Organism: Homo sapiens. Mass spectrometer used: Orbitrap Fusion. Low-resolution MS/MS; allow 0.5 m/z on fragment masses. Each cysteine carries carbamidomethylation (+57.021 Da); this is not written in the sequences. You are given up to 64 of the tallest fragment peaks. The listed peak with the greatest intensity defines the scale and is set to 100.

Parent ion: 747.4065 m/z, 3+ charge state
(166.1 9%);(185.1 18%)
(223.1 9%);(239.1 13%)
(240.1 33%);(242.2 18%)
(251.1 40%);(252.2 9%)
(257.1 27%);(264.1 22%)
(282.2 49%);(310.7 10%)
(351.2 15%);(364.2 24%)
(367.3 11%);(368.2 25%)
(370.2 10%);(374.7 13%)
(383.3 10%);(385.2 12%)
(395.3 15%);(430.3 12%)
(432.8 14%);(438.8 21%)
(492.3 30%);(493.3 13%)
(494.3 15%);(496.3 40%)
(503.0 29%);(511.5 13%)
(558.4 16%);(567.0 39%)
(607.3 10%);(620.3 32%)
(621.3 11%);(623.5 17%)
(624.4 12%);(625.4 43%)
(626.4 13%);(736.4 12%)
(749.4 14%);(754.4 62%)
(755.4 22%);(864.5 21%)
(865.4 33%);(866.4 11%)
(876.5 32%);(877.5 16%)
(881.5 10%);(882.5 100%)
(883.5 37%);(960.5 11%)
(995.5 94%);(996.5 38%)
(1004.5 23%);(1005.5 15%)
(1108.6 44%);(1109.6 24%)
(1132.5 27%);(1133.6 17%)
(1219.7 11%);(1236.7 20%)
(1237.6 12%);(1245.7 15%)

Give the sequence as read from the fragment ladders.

The neutral mass is 2239.198 Da for the 3+ precursor at m/z 747.4065.

The y series goes from the C-terminus, and its starting value is water plus a proton (19.018):
y 185.1: +166.1 = a gap of unknown composition
y 282.2: +97.1 = P
y 395.3: +113.1 = L/I
y 496.3: +101.0 = T
y 625.4: +129.1 = E
y 754.4: +129.0 = E
y 882.5: +128.1 = K/Q
y 995.5: +113.0 = L/I
y 1108.6: +113.1 = L/I
y 1236.7: +128.1 = K/Q
From the final y ion to the full peptide (MH+): 1003.5 = a gap of unknown composition

From a start of one proton (1.007), the b ions read from the N-terminal end:
b2 251.1: +250.1 = perhaps H + L/I, or S + Y (order unknown)
b3 364.2: +113.1 = L/I
b4 492.3: +128.1 = K/Q
b5 620.3: +128.0 = K/Q
b7 876.5: +256.2 = possibly K/Q + K/Q
b8 1004.5: +128.0 = K/Q
b9 1132.5: +128.0 = K/Q
b10 1245.7: +113.2 = L/I

Together the steps give (250.1 Da)L(K/Q)(K/Q)(256.2 Da)(K/Q)(K/Q)LL(K/Q)EETLP(166.1 Da), with each open stretch written as its mass. Any L could be I.

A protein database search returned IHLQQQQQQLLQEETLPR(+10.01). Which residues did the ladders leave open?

IH weighs 250.143, for the gap of 250.1.
QQ weighs 256.117, for the gap of 256.2.
R(+10.01) weighs 166.109, for the gap of 166.1.
The peptide's calculated mass is 2239.195 Da.

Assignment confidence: high, 99%
Assignments: y1 = 185.1; a2 = 223.1; b2 = 251.1; y2-H2O = 264.1; y2 = 282.2; b5^2+ = 310.7; b3 = 364.2; b6^2+ = 374.7; y3 = 395.3; b7^2+ = 438.8; b4 = 492.3; y4 = 496.3; b8^2+ = 503.0; b9^2+ = 567.0; y5-H2O = 607.3; b5 = 620.3; b5 M+1 = 621.3; b10^2+ = 623.5; y5 = 625.4; y5 M+1 = 626.4; y6-H2O = 736.4; y6 = 754.4; y6 M+1 = 755.4; y7-NH3 = 865.4; y7-NH3 M+1 = 866.4; b7 = 876.5; b7 M+1 = 877.5; y7 = 882.5; y7 M+1 = 883.5; y8 = 995.5; y8 M+1 = 996.5; b8 = 1004.5; b8 M+1 = 1005.5; y9 = 1108.6; y9 M+1 = 1109.6; b9 = 1132.5; b9 M+1 = 1133.6; y10-NH3 = 1219.7; y10 = 1236.7; y10 M+1 = 1237.6; b10 = 1245.7